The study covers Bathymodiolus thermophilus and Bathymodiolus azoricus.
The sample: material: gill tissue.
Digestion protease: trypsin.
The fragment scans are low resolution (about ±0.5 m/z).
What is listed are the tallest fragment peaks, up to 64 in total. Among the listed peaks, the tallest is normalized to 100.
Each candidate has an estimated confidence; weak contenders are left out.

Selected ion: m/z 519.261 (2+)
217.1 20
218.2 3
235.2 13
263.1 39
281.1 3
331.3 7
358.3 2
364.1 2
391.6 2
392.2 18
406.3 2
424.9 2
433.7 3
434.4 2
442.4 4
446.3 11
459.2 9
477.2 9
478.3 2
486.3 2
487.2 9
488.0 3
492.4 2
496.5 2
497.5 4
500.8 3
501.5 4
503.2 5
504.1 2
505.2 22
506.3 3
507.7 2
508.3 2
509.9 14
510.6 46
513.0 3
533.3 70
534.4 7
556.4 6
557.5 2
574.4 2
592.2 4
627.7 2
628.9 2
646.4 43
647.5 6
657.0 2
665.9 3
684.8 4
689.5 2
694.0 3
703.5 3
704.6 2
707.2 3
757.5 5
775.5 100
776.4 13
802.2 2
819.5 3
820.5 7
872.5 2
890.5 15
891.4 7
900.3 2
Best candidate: FDEISDLAK, 99%
Calculated mass: 1036.5077 Da
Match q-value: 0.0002
Measured neutral mass: 1036.507 Da
Residues whose order the peaks leave open: none
Explained peaks:
217.1 20 ?
218.2 3 y2
235.2 13 a2
263.1 39 b2
281.1 3 ?
331.3 7 y3
358.3 2 ?
364.1 2 a3
391.6 2 ?
392.2 18 b3
406.3 2 ?
424.9 2 ?
433.7 3 ?
434.4 2 ?
442.4 4 ?
446.3 11 y4
459.2 9 ?
477.2 9 a4
478.3 2 ?
486.3 2 ?
487.2 9 b4-H2O
488.0 3 b4-H2O+i
492.4 2 ?
496.5 2 ?
497.5 4 ?
500.8 3 ?
501.5 4 ?
503.2 5 ?
504.1 2 ?
505.2 22 b4
506.3 3 b4+i
507.7 2 ?
508.3 2 ?
509.9 14 ?
510.6 46 prec-H2O^2
513.0 3 ?
533.3 70 y5
534.4 7 y5+i
556.4 6 ?
557.5 2 ?
574.4 2 ?
592.2 4 b5
627.7 2 ?
628.9 2 ?
646.4 43 y6
647.5 6 y6+i
657.0 2 ?
665.9 3 ?
684.8 4 ?
689.5 2 ?
694.0 3 ?
703.5 3 ?
704.6 2 ?
707.2 3 b6
757.5 5 y7-H2O
775.5 100 y7
776.4 13 y7+i
802.2 2 ?
819.5 3 ?
820.5 7 b7
872.5 2 y8-H2O
890.5 15 y8
891.4 7 b8
900.3 2 ?